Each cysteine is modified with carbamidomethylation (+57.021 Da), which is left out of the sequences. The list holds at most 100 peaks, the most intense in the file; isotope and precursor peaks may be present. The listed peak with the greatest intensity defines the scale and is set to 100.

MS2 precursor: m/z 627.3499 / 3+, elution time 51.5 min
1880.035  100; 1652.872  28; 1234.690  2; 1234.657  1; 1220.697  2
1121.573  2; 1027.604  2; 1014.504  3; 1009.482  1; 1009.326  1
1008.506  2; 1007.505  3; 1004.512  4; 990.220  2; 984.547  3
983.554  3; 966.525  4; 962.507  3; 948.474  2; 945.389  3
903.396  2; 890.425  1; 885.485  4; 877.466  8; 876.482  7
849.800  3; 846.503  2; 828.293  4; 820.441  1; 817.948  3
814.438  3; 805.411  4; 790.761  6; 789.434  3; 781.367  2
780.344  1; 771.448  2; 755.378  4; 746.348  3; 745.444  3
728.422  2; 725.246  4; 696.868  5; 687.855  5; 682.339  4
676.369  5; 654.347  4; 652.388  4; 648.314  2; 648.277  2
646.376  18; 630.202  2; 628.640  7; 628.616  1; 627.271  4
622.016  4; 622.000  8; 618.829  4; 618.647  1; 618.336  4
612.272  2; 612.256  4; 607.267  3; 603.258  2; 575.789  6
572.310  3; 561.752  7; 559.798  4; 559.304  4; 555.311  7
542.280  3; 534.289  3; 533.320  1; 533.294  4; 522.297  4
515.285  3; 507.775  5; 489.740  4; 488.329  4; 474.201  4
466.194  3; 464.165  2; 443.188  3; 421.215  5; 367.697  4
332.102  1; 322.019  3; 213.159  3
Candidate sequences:
1. KVFLSSKEDTVLLDSAK (strong, 90%)
PTMs: none
Molecular formula: C84H142N20O28
Calculated monoisotopic mass: 1879.0302 Da
Precursor mass error: -1.3 ppm
Share of listed intensity explained: 45%
Bonds covered: 7 of 16
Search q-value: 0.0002
Source protein: Uncharacterized protein (SAMN05444388_12331, A0A1M5W4S8)
Residues: 17-33
Taxon: Flavobacterium johnsoniae
Neutral mass: 1879.028 Da
Peak annotations: 488.329: b4, 515.285: y5-H2O, 533.294: y5, 559.304: b10-H2O++, 559.798: b10-NH3++, 646.376: y6, 687.855: y13-H2O++, 696.868: y13++, 728.422: y7-NH3, 745.444: y7, 817.948: y15-H2O++, 846.503: y8, 876.482: y16++, 1234.690: b11, 1652.872: y15, 1880.035: p

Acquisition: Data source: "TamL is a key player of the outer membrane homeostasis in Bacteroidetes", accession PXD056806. Origin (species): Flavobacterium johnsoniae. Recorded for this sample: medium: CYE medium. Proteolysis: trypsin. What were the spectra measured on? timsTOF Pro.